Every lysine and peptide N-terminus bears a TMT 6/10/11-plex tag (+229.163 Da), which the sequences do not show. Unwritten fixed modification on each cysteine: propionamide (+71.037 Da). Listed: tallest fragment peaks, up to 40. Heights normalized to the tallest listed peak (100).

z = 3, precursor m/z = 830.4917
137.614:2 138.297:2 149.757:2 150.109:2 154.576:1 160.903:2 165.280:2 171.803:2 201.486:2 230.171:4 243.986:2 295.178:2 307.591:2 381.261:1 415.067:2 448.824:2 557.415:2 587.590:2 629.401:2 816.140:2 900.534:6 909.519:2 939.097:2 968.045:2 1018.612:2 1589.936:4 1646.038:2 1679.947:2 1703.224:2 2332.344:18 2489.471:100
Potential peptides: {"LISETTAICKPEQVAK": 0.60}
Measured neutral mass: 2488.453 Da
Peak identities: prec at 2489.471 | y6 at 900.534 | b10 at 1589.936 | intact tag at 230.171 | y12^2 at 909.519 | y7^2 at 629.401

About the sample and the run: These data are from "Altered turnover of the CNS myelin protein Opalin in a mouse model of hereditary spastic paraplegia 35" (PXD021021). Origin (species): Mus musculus. Experimental condition: material: brain myelin; mixed conditions: wild type and FA2H knockout at 6, 13 and 17 months. Protein cleavage by trypsin. Instrument | LTQ Orbitrap Velos. Peaks come from MaxQuant's processed lists, in which most multiply charged fragments are given as 1+.